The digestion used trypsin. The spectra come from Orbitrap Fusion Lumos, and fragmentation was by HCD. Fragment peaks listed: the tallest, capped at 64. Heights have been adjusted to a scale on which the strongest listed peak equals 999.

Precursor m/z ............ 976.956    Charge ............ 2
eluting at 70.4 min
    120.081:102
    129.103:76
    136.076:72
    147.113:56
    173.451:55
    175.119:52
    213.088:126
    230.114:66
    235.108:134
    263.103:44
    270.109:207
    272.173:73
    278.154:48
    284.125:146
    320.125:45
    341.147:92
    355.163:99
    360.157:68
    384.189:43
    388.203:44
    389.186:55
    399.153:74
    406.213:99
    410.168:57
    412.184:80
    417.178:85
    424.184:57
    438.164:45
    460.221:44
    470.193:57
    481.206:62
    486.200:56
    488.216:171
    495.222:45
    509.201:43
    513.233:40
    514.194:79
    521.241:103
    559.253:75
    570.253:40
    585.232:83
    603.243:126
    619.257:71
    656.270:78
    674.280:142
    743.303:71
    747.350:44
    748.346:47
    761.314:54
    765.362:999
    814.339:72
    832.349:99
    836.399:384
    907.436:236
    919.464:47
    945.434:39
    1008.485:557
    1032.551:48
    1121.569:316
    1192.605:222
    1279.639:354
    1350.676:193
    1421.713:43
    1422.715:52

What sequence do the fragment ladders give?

The precursor ion (m/z 976.956, charge 2+) has a neutral mass of 1951.897 Da.

We read the y series from the C-terminus, starting from water plus a proton (19.018):
y1 147.113: +128.095 = K
y2 278.154: +131.041 = M
y3 406.213: +128.059 = Q
y4 521.241: +115.028 = D
y6 765.362: +244.121 = tentatively F + P, or L/I + M, order unknown
y7 836.399: +71.037 = A
y8 907.436: +71.037 = A
y9 1008.485: +101.049 = T
y10 1121.569: +113.084 = L/I
y11 1192.605: +71.036 = A
y12 1279.639: +87.034 = S
y13 1350.676: +71.037 = A
y14 1421.713: +71.037 = A
From the final y ion to the whole peptide (MH+): 531.19 = an unassigned stretch

Starting from a proton (1.007), the b series reads from the N-terminus:
b2 263.103: +262.096 = tentatively D + F, or M + M, order unknown
b3 320.125: +57.022 = G
b4 417.178: +97.053 = P
b(n) 603.243: +186.065 = tentatively W, or A + D, or E + G, order unknown
b(n) 674.280: +71.037 = A
b(n) 761.314: +87.034 = S
b(n) 832.349: +71.035 = A
b(n) 945.434: +113.085 = L/I

b 417.178 plus y 1421.713 differs from the neutral mass plus two protons by 115.02 = D

That gives [262.096 Da]GPDAASALTAA[244.121 Da]DQMK; these steps do not settle the rest. L = Leu or Ile.

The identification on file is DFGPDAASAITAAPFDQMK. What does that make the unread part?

The gap of 262.096 is DF, calculated 262.095.
The gap of 244.121 is PF, calculated 244.121.
Its calculated mass is 1951.899 Da, and the precursor gives 1951.897.

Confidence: 0.99
Peak identities:
| m/z | ion |
|---|---|
| 147.113 | y1 |
| 278.154 | y2 |
| 406.213 | y3 |
| 521.241 | y4 |
| 765.362 | y6 |
| 836.399 | y7 |
| 907.436 | y8 |
| 1008.485 | y9 |
| 1121.569 | y10 |
| 1192.605 | y11 |
| 1279.639 | y12 |
| 1350.676 | y13 |
| 1421.713 | y14 |
| 263.103 | b2 |
| 320.125 | b3 |
| 417.178 | b4 |
| 603.243 | b6 |
| 674.280 | b7 |
| 761.314 | b8 |
| 832.349 | b9 |
| 945.434 | b10 |
| 129.103 | y1-H2O |
| 388.203 | y3-H2O |
| 389.186 | y3-NH3 |
| 747.350 | y6-H2O |
| 514.194 | b5-H2O |
| 585.232 | b6-H2O |
| 656.270 | b7-H2O |
| 743.303 | b8-H2O |
| 814.339 | b9-H2O |
| 235.108 | a2 |
| 213.088 | internal PD |
| 230.114 | internal AAS |
| 270.109 | internal GPD |
| 284.125 | internal PDA |
| 341.147 | internal GPDA |
| 355.163 | internal PDAA |
| 360.157 | internal PFD |
| 488.216 | internal PFDQ |
| 513.233 | internal PDAASA |
| 619.257 | internal PFDQM |
| 120.081 | imm F |
| 1422.715 | y14 isotope |